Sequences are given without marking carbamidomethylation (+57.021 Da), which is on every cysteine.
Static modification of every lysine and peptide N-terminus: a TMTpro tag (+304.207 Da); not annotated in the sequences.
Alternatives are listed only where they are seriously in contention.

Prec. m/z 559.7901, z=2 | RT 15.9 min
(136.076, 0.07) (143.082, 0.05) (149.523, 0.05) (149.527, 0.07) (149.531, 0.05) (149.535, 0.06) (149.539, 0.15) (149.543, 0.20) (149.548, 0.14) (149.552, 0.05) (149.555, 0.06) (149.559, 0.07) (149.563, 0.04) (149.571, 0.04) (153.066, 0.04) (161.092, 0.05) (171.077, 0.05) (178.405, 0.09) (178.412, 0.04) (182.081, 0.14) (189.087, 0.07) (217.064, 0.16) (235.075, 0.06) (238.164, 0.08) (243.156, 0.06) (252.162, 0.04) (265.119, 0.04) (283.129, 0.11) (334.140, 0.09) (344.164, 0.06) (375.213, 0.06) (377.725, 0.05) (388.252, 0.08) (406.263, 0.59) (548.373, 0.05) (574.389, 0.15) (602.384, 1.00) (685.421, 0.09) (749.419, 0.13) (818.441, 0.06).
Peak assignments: 182.081 = y1 +Y, 283.129 = y2 +T, 406.263 = b1 +T, 602.384 = b3 +PV, 749.419 = b4 +M[Oxidation], 265.119 = y2-H2O, 685.421 = b4-CH4SO, 818.441 = b5-H2O, 574.389 = a3, 161.092 = internal ST-CO, 171.077 = internal ST-H2O, 189.087 = internal ST, 217.064 = internal M[Oxidation]S-H2O, 235.075 = internal M[Oxidation]S, 344.164 = internal PVM[Oxidation], 136.076 = immonium Y
Interpretation: TPVM[Oxidation]STY (prob. 99%)
Elemental formula: C43[13C]7H80N8[15N]2O16S
Bonds covered: 5 of 6
Protein: Puromycin-sensitive aminopeptidase (NPEPPS, P55786)
Protein's organism: Homo sapiens
Peptide ends: one end was not made by the enzyme
Residues whose order the peaks leave open: P2-V3

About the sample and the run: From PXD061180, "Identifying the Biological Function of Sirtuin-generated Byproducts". The biological source of the sample is Homo sapiens. Conditions of this sample: strain: HCT116; material: cell lysate; extract: soluble fraction after 48-58 °C heat gradient; multiplexed treatments: water control, O-acetyl-ADP-ribose, ADP-ribose, nicotinamide, NAD, AMP (1 mM each). Digestion: trypsin. The spectra come from Orbitrap Fusion Lumos, and fragmentation was by HCD.